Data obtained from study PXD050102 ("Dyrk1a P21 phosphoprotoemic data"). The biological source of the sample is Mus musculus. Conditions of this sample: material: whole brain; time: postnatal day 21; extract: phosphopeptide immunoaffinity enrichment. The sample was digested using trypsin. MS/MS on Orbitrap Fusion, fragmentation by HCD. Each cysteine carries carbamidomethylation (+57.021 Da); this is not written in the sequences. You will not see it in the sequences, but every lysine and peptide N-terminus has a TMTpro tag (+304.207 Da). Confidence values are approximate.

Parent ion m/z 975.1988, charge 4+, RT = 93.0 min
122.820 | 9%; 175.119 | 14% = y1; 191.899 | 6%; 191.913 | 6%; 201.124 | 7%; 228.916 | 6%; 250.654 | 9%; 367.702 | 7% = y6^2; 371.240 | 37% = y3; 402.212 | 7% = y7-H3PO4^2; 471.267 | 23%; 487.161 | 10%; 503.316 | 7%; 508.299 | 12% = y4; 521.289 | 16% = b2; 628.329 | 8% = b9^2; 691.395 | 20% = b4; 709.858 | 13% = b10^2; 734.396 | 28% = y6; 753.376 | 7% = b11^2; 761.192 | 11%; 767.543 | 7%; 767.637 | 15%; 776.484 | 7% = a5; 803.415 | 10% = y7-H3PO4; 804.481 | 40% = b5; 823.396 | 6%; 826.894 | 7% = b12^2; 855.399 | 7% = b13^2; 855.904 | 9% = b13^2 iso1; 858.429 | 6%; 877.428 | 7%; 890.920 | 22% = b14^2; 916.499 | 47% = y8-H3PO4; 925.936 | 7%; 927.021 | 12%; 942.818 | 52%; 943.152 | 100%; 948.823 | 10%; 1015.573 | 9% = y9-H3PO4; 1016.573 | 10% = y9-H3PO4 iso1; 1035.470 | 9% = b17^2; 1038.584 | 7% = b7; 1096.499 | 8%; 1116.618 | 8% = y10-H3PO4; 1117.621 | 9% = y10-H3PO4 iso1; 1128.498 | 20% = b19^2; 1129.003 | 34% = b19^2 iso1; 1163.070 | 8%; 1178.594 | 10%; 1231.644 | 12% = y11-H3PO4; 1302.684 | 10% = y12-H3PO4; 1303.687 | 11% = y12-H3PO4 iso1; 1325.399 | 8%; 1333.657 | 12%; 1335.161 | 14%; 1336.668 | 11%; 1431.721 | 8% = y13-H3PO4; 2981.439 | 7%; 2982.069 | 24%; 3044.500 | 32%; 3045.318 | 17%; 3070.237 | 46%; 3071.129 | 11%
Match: TDIGLPHCGYSM[Oxidation]GASSDADLEADTVLS[Phospho]PEHPVR
Est. probability: 99%
PTMs: oxidation on M12 and phosphorylation on S27 | Calculated mass: 3896.7559 Da | Explained intensity: 47% | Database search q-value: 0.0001 | Source protein: Teneurin-4 (Tenm4, Q3UHK6) | Taxon: Mus musculus | Measured neutral mass: 3896.766 Da